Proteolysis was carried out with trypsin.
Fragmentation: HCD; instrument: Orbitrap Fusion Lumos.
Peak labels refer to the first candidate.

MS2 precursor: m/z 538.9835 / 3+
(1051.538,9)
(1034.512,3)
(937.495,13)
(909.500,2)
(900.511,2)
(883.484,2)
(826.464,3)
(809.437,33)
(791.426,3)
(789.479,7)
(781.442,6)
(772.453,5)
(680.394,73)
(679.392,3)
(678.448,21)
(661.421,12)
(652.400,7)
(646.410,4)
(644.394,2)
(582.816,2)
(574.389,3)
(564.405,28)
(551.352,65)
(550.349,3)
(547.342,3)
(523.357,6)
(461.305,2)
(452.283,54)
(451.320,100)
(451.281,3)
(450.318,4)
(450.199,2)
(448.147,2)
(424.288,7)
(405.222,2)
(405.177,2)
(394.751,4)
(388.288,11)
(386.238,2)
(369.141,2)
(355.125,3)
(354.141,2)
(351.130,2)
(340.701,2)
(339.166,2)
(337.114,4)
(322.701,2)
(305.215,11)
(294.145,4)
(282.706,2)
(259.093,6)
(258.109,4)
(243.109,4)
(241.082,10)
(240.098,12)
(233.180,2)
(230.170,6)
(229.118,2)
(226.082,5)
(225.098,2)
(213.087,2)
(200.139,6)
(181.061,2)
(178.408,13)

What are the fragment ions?
229.118: int(VE), 240.098: int(EQ-H2O), 241.082: int(EE-H2O), 243.109: int(QN), 258.109: int(EQ), 259.093: int(EE), 282.706: y2^2+, 305.215: tag ion, 424.288: a1, 451.320: y1, 452.283: b1, 523.357: a2, 551.352: b2, 564.405: y2, 652.400: a3, 661.421: y3-NH3, 678.448: y3, 680.394: b3, 781.442: a4, 789.479: y4-NH3, 791.426: b4-H2O, 809.437: b4, 909.500: a5, 937.495: b5, 1034.512: b6-NH3, 1051.538: b6

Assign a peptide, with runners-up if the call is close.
{"[TMTpro]-FVEEQNLK[TMTpro]": "99%"}

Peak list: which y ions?
y1, y2 and y3.

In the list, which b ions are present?
b1, b2, b3, b4, b5 and b6.

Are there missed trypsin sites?
Count: 0.

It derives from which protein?
6-phosphofructo-2-kinase/fructose-2,6-bisphosphatase 3 (PFKFB3, Q16875), residues 285 to 292.